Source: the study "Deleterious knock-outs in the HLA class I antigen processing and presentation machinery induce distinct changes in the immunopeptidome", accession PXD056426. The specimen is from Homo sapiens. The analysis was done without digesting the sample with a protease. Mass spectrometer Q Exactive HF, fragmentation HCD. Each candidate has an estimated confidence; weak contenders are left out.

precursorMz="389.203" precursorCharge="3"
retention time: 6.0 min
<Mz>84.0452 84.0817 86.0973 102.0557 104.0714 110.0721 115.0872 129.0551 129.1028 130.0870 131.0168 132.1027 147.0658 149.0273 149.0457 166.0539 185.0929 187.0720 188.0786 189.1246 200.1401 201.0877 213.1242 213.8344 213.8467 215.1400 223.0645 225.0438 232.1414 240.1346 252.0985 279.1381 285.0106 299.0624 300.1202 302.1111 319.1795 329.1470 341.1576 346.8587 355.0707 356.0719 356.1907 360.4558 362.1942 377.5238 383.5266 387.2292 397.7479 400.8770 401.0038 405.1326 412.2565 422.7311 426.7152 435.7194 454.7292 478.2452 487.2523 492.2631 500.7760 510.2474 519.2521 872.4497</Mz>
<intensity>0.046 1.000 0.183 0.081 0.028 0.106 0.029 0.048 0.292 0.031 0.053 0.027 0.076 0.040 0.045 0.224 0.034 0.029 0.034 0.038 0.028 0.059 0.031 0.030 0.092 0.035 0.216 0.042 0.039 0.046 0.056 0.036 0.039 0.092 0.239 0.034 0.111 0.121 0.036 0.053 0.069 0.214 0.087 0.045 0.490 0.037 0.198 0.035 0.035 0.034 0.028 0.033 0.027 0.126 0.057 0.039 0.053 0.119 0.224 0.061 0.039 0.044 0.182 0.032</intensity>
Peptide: KESREKELM[Oxidation] - 80%; KESRKEELM[Oxidation] - 20%
The fragments do not clearly separate these candidates.
Precursor neutral mass: 1164.587 Da
Ions assigned, taking the likeliest candidate:
84.0817 → Imm-K-NH3
487.2523 → y8-CH4SO++
166.0539 → y1
383.5266 → precursor-NH3+++
86.0973 → Imm-L/I
519.2521 → y8++
422.7311 → y7-CH4SO++
102.0557 → Imm-E
492.2631 → b8-NH3++
454.7292 → y7++
240.1346 → b2-H2O
84.0452 → Imm-E-H2O
510.2474 → y8-H2O++
500.7760 → b8++
435.7194 → b7-NH3++
279.1381 → y2
215.1400 → y2-CH4SO